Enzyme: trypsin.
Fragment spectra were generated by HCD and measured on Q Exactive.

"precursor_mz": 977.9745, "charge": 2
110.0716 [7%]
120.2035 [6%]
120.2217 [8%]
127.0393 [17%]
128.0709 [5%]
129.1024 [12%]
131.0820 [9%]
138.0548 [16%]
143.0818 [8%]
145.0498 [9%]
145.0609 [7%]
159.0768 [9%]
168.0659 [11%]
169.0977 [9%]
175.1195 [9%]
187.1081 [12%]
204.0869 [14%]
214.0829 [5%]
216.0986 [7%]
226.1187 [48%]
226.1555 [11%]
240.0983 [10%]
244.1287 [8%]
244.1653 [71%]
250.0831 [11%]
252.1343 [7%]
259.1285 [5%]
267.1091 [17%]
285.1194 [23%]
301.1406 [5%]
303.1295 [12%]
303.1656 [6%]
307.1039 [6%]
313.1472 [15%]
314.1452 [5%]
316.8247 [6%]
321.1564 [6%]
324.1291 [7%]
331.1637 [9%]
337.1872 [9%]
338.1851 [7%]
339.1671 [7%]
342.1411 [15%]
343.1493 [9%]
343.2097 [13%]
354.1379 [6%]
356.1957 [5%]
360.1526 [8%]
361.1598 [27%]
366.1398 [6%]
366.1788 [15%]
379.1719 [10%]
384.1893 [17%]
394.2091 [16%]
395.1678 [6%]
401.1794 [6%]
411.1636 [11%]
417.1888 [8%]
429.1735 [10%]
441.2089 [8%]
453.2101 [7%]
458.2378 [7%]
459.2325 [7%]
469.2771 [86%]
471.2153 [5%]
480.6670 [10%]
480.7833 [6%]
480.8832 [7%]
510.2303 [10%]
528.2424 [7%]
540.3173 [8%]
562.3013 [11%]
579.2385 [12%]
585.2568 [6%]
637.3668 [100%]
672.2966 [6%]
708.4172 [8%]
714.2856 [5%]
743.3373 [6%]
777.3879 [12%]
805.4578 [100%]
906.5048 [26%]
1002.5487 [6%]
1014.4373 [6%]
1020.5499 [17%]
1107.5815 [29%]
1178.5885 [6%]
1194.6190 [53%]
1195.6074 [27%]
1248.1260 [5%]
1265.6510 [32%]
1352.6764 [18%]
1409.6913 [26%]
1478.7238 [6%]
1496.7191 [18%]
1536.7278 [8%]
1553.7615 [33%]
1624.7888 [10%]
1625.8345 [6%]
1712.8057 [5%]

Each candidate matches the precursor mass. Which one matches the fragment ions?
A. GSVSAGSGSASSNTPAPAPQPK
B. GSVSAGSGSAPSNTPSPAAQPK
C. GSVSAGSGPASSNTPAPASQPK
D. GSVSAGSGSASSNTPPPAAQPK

A (GSVSAGSGSASSNTPAPAPQPK). For the b and y ions, the match counts are 20 for A, 12 for B, 10 for C and 17 for D.

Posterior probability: 99%
Peaks accounted for: 129.1024 y1-H2O+, 131.0820 int(SA-CO), 145.0609 b2+, 159.0768 int(SA), 169.0977 int(PA), 187.1081 int(SV), 216.0986 int(NT), 226.1187 b3-H2O+, 226.1555 y2-H2O+, 244.1287 b3+, 244.1653 y2+, 285.1194 int(SNT-H2O), 303.1295 int(SNT), 303.1656 a4+, 313.1472 b4-H2O+, 331.1637 b4+, 337.1872 int(PAPA), 360.1526 int(ASSN), 384.1893 b5-H2O+, 394.2091 int(PAPQ), 441.2089 b6-H2O+, 469.2771 y4+, 528.2424 b7-H2O+, 540.3173 y5+, 562.3013 int(PAPAPQ), 585.2568 b8-H2O+, 637.3668 y6+, 672.2966 b9-H2O+, 708.4172 y7+, 743.3373 b10-H2O+, 777.3879 y17++, 805.4578 y8+, 906.5048 y9+, 1002.5487 y10-H2O+, 1020.5499 y10+, 1107.5815 y11+, 1194.6190 y12+, 1265.6510 y13+, 1352.6764 y14+, 1409.6913 y15+, 1478.7238 y16-H2O+, 1496.7191 y16+, 1536.7278 y17-NH3+, 1553.7615 y17+, 1624.7888 y18+